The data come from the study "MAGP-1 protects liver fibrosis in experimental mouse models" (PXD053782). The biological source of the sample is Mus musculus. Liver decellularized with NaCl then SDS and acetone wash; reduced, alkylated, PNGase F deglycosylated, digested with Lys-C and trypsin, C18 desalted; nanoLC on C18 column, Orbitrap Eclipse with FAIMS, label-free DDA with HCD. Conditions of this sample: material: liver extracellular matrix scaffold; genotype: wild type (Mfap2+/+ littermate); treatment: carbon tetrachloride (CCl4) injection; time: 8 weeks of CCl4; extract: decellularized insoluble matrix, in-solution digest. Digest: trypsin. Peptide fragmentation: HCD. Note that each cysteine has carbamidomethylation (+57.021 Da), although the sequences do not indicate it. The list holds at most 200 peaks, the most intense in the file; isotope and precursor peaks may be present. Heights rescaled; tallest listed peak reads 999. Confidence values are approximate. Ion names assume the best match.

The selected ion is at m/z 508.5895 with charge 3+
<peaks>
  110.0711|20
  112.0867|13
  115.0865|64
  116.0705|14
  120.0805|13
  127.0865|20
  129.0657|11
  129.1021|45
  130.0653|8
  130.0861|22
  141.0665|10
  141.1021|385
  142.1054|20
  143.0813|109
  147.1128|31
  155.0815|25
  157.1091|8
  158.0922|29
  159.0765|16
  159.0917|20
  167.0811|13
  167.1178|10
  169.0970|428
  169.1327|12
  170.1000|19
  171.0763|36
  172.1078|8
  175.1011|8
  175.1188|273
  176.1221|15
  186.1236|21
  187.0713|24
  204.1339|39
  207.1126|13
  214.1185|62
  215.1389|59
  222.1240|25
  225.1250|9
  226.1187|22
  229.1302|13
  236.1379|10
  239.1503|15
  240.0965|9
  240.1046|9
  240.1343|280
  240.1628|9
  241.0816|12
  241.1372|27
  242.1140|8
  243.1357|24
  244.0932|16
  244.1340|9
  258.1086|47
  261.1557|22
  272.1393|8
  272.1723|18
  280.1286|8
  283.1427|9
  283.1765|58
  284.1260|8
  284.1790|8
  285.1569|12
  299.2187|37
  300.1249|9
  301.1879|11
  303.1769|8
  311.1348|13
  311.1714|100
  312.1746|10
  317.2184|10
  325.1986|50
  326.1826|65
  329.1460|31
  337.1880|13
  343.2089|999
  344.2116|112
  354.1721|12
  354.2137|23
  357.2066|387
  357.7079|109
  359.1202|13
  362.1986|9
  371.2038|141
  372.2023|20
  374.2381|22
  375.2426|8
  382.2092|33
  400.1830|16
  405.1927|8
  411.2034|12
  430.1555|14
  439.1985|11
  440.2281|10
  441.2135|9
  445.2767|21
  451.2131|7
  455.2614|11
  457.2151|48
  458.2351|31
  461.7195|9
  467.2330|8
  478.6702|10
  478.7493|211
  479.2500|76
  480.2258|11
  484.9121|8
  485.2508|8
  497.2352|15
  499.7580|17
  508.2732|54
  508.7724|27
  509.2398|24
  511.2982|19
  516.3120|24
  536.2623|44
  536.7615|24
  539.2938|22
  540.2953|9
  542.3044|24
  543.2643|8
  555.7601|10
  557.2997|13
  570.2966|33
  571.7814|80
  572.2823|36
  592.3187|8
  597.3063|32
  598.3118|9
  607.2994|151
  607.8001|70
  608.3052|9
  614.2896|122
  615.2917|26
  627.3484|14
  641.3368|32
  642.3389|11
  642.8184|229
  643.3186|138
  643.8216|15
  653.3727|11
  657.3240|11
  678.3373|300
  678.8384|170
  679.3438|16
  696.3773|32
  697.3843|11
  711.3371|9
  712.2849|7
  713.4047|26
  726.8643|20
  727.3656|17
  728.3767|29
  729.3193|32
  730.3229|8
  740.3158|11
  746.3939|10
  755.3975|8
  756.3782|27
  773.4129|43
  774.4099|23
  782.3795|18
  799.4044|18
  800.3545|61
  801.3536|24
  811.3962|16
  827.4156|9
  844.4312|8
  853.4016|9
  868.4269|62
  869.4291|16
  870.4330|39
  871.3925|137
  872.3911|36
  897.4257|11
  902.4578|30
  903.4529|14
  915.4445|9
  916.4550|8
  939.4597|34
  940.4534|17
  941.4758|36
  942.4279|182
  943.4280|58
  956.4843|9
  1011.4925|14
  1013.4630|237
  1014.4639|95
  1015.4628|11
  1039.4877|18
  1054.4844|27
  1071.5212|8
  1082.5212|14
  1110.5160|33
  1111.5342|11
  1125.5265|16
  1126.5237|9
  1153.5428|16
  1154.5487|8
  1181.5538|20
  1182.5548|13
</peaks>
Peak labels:
y1	175.1188
y3	343.2089
y3(2+)	172.1078
y4	458.2351
y6	713.4047
y6(2+)	357.2066
y9	956.4843
y9(2+)	478.7493
y10	1071.5212
y10(2+)	536.2623
y11(2+)	571.7814
y12(2+)	607.2994
y13(2+)	642.8184
y14(2+)	678.3373
y15(2+)	726.8643
y15(3+)	484.9121
b2	169.0970
b3	240.1343
b4	311.1714
b5	382.2092
b13	1181.5538
y1-H2O	157.1091
y1-NH3	158.0922
y2-NH3	229.1302
y3-H2O	325.1986
y3-NH3	326.1826
y4-H2O	440.2281
y4-NH3	441.2135
y5-NH3	597.3063
y6-NH3	696.3773
y8-NH3	868.4269
y9-NH3	939.4597
y10-NH3	1054.4844
y11-NH3	1125.5265
b3-H2O	222.1240
a2	141.1021
a4	283.1765
a5	354.2137
internal AA-CO	115.0865
internal AG	129.0657
internal AA	143.0813
internal AD-CO	159.0765
internal AD	187.0713
internal AAA	214.1185
internal DAG	244.0932
internal AAD	258.1086
internal DPA	284.1260
internal AAAA	285.1569
internal AAAD	329.1460
internal DAGD	359.1202
internal DVR	371.2038
internal PAAAAD	497.2352
imm R-NH3	112.0867
a2 13C	142.1054
b2 13C	170.1000
y1 13C	176.1221
b3 13C	241.1372
a4 13C	284.1790
b4 13C	312.1746
y3 13C	344.2116
y6(2+) 13C	357.7079
y9(2+) 13C	479.2500
y15(3+) 13C	485.2508
y10(2+) 13C	536.7615
y11(2+) 13C	572.2823
y5-NH3 13C	598.3118
y12(2+) 13C	607.8001
y12(2+) 13C2	608.3052
y13(2+) 13C	643.3186
y13(2+) 13C2	643.8216
y14(2+) 13C	678.8384
y14(2+) 13C2	679.3438
y6-NH3 13C	697.3843
y15(2+) 13C	727.3656
y8-NH3 13C	869.4291
y11-NH3 13C	1126.5237
b13 13C	1182.5548
Top candidate: APAAAADAGDVRDPAR [near certain]
Molecular formula: C62H102N22O23; Monoisotopic mass: 1522.7488 Da; Error: -1.4 ppm; Share of listed intensity explained: 67%; Bonds covered: 11 of 15; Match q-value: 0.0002; From protein: Uncharacterized protein C1orf198 homolog (Q8C3W1); Residues: 79-94; Measured neutral mass: 1522.747 Da